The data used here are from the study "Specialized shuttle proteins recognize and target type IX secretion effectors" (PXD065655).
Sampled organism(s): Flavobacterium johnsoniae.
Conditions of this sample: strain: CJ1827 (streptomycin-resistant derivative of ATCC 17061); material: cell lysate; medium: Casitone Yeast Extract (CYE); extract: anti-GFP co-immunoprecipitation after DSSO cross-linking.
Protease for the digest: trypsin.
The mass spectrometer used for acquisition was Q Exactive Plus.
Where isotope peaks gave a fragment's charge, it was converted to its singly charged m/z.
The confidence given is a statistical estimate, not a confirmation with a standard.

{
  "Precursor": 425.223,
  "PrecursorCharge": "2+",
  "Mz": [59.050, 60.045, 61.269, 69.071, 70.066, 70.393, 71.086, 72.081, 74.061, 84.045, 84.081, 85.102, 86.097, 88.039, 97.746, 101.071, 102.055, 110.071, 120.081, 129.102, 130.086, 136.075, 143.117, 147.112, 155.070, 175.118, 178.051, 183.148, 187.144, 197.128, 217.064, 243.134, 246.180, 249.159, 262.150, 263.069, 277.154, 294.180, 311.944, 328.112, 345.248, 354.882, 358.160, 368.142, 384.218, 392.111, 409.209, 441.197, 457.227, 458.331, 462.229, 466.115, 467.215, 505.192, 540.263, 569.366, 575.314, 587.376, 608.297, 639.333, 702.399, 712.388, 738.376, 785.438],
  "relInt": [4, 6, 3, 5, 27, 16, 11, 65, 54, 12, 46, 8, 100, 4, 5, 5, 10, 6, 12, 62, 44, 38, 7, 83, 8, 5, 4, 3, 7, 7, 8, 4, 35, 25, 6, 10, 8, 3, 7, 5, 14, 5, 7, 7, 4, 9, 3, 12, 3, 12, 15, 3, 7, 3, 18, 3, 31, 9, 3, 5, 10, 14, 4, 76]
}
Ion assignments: 147.11 is y1 +K; 246.18 is y2 +V; 345.25 is y3 +V; 458.33 is y4 +L; 587.38 is y5 +E; 702.40 is y6 +D; 263.07 is b2 +M[Oxidation]D; 392.11 is b3 +E; 505.19 is b4 +L; 129.10 is y1-H2O; 130.09 is y1-NH3; 569.37 is y5-H2O; 328.11 is b3-CH4SO; 441.20 is b4-CH4SO; 540.26 is b5-CH4SO; 639.33 is b6-CH4SO; 358.16 is int(DEL); 457.23 is int(DELV); 72.08 is Imm-V; 84.05 is Imm-E-H2O; 84.08 is Imm-K-NH3; 86.10 is Imm-L/I; 88.04 is Imm-D; 102.06 is Imm-E
Candidate sequences: {"M[Oxidation]DELVVK": "99%"}
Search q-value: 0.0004; Source protein: alpha-L-fucosidase (BKM63_11305, A0A1J7C937); Species: Flavobacterium johnsoniae; Order not fixed by the main ion series: none